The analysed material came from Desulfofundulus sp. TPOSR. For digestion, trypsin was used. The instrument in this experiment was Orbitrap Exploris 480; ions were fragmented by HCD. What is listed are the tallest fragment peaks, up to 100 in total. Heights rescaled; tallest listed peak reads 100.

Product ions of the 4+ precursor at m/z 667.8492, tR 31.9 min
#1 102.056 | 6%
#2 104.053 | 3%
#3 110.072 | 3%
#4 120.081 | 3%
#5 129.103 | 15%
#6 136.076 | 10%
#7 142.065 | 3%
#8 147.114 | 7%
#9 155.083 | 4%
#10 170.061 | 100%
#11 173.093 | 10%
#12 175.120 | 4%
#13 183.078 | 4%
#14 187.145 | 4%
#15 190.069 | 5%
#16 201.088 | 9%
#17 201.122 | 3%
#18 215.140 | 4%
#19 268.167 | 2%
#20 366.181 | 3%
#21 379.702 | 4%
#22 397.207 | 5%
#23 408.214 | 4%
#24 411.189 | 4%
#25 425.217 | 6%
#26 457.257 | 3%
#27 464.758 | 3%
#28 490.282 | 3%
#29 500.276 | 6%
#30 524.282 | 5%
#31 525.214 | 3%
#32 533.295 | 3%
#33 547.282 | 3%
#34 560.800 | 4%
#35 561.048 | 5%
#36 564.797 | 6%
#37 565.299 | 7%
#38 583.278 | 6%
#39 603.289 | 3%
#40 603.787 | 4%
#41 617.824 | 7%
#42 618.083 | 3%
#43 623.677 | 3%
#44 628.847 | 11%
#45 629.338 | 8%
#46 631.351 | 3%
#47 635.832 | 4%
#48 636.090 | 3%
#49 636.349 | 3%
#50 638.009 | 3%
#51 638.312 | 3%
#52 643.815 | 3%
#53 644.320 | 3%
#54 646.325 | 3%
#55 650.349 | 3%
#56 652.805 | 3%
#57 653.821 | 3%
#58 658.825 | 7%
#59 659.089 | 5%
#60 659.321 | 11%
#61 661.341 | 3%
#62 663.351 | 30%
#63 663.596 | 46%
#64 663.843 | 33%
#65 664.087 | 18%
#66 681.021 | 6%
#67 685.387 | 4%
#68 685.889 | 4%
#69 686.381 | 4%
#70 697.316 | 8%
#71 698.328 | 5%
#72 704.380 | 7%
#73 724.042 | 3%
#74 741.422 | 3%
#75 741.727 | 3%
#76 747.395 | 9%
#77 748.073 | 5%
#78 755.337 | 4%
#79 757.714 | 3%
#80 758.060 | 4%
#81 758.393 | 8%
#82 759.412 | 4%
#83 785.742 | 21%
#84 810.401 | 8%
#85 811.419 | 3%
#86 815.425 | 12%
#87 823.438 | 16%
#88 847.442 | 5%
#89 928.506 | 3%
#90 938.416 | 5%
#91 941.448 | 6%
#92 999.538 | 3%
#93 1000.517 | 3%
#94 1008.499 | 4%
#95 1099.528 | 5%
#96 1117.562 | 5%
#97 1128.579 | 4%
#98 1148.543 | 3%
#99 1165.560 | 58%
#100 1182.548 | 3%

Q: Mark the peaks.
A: y(1) = 175.120; y(3) = 425.217; y(4) = 524.282; y(5) = 661.341; y(6) = 758.393; y(6)++ = 379.702; y(7) = 815.425; y(7)++ = 408.214; y(8) = 928.506; y(8)++ = 464.758; y(9) = 999.538; y(9)++ = 500.276; y(10) = 1128.579; y(10)++ = 564.797; y(11)++ = 628.847; y(12)++ = 685.387; y(12)+++ = 457.257; y(13)+++ = 490.282; y(14)+++ = 533.295; y(16)+++ = 623.677; y(18)+++ = 704.380; y(19)+++ = 747.395; y(20)+++ = 785.742; y(21)+++ = 823.438; y(21)++++ = 617.824; b(2) = 201.088; y(5)-NH3 = 644.320; b(2)-H2O = 183.078; b(4)-H2O = 411.189; b(10)-H2O = 1182.548; b(12)-NH3++ = 698.328; a(1) = 102.056; a(2) = 173.093; precursor-H2O++++ = 663.351; precursor-NH3++++ = 663.596; internal LGP = 268.167; imm(H) = 110.072; imm(Y) = 136.076; y(10)++ 13C = 565.299; precursor-NH3++++ 13C = 663.843; y(12)++ 13C = 685.889

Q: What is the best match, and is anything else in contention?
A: {"EALDELERDEVIKEALGPHVYSR": "99%"}